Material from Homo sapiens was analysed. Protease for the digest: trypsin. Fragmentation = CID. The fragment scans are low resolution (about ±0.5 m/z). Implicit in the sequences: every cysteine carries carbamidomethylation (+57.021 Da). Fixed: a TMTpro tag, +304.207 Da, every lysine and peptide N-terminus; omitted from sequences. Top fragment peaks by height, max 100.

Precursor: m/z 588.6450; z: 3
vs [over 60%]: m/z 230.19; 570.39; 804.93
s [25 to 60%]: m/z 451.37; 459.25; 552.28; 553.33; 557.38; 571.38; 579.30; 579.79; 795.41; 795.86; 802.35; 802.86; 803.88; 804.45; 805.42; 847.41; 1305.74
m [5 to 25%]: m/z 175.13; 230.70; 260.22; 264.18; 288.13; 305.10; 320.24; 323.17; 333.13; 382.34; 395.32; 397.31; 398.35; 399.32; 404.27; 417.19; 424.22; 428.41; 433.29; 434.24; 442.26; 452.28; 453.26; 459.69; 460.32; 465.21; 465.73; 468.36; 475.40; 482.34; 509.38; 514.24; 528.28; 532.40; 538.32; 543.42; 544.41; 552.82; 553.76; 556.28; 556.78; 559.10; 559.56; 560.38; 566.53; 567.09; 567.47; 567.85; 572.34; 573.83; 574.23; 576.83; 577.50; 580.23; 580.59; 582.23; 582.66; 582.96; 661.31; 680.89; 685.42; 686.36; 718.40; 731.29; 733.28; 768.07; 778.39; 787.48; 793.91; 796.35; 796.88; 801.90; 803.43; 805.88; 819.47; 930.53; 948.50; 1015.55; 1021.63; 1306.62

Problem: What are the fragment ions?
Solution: 175.13 y(1), 459.25 y(4), 230.19 y(4)^2, 574.23 y(5), 552.28 y(10)^2, 680.89 y(12)^2, 404.27 b(1), 532.40 b(2), 661.31 b(3), 718.40 b(4), 847.41 b(5), 948.50 b(6), 1305.74 b(9), 795.41 b(12)^2, 442.26 y(4)-NH3, 556.28 y(5)-H2O, 514.24 b(2)-H2O, 582.96 prec-H2O^3, 1306.62 b(9)+i

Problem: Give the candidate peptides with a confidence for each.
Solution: VQEGETIEDGARR
P(correct): 99%

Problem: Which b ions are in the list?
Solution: b1, b2, b3, b4, b5, b6, b9 and b12.

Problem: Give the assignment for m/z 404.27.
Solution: For m/z 404.27, the assignment is b(1): the first residue (V), charge 1+.

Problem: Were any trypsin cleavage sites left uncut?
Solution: The chain stayed uncut after R12, which makes 1.

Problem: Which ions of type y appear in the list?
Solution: y1, y4, y5, y10 and y12.